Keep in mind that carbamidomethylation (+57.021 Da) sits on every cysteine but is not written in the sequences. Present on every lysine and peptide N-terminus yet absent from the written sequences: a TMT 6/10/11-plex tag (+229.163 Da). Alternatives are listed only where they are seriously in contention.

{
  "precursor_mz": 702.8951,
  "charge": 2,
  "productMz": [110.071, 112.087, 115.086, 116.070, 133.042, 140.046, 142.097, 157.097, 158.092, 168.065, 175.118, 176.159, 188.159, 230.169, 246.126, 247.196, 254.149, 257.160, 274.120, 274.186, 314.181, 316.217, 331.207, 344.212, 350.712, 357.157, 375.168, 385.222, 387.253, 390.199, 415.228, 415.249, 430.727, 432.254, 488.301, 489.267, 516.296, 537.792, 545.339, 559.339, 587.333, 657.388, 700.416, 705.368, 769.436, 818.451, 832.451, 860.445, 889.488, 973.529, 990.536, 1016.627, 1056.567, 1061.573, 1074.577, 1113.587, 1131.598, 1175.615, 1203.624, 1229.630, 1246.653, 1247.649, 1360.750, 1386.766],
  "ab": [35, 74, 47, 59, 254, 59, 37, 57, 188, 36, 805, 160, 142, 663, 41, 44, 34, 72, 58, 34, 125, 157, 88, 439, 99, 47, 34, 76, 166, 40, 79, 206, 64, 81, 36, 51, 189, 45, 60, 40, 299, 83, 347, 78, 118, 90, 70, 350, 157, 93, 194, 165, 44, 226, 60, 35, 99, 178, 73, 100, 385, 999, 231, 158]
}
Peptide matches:
  NATALCITGVR (firm, 99%)
Modifications: only the fixed ones | Monoisotopic mass: 1403.7758 Da | Explained intensity: 64% | Bonds covered: 10 of 10 | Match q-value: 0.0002 | Residues the ladder does not order: none
Assigned peaks:
m/z 112.087: immonium R-NH3
m/z 133.042: immonium C(cam)
m/z 157.097: internal GV
m/z 158.092: y1-NH3+
m/z 175.118: y1+
m/z 230.169: whole tag
m/z 246.126: internal LC-CO
m/z 257.160: y2-NH3+
m/z 274.120: internal LC
m/z 274.186: y2+
m/z 314.181: y3-NH3+
m/z 316.217: a1+
m/z 331.207: y3+
m/z 344.212: b1+
m/z 357.157: internal CIT-H2O
m/z 375.168: internal CIT
m/z 387.253: a2+
m/z 415.228: y4-NH3+
m/z 415.249: b2+
m/z 432.254: y4+
m/z 488.301: a3+
m/z 516.296: b3+
m/z 545.339: y5+
m/z 559.339: a4+
m/z 587.333: b4+
m/z 700.416: b5+
m/z 705.368: y6+
m/z 818.451: y7+
m/z 832.451: a6+
m/z 860.445: b6+
m/z 889.488: y8+
m/z 973.529: b7+
m/z 990.536: y9+
m/z 1056.567: b8-H2O+
m/z 1061.573: y10+
m/z 1074.577: b8+
m/z 1113.587: b9-H2O+
m/z 1131.598: b9+

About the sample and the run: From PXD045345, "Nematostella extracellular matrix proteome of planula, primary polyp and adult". The sample derives from Nematostella vectensis. Sample conditions: material: decellularized mesoglea (extracellular matrix). The protease here was trypsin. The instrument used was Q Exactive.